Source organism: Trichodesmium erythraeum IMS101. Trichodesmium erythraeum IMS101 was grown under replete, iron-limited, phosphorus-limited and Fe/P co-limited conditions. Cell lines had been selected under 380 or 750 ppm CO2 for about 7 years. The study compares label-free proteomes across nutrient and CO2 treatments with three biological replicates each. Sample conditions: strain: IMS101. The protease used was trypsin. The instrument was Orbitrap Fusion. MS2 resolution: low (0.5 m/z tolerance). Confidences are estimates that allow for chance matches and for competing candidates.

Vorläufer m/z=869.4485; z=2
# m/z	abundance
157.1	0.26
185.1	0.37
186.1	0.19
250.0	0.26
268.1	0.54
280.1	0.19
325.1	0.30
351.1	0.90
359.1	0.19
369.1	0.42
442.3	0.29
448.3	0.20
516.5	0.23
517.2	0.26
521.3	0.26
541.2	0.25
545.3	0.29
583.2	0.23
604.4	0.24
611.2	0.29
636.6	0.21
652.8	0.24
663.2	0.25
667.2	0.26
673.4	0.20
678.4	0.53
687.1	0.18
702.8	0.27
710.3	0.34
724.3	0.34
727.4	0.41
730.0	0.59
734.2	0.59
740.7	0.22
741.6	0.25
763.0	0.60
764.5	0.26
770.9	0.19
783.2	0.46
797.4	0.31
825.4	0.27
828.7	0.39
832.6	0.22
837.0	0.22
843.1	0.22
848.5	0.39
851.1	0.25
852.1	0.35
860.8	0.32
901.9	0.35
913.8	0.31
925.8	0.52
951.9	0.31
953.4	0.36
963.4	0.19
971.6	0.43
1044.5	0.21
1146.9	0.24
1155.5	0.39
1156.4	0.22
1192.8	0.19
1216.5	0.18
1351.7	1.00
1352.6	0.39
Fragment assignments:
448.3	y4
611.2	y5 +Y
724.3	y6 +I
953.4	y8 +TQ
1155.5	y10 +TT
1351.7	y12 +PV
727.4	y13^2 +T
185.1	b2 +SP
583.2	b6
268.1	b3-H2O
369.1	b4-H2O
157.1	a2
359.1	a4
667.2	b7-NH3 or y12-H2O^2
860.8	parent-H2O^2
1156.4	y10+i
1352.6	y12+i
Best candidate: SPTTPVTTTQIYTAEK - 99%
Formula: C76H124N18O28 | Matched intensity: 30% | Bonds covered: 8 of 15 | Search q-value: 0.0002 | Species: Trichodesmium erythraeum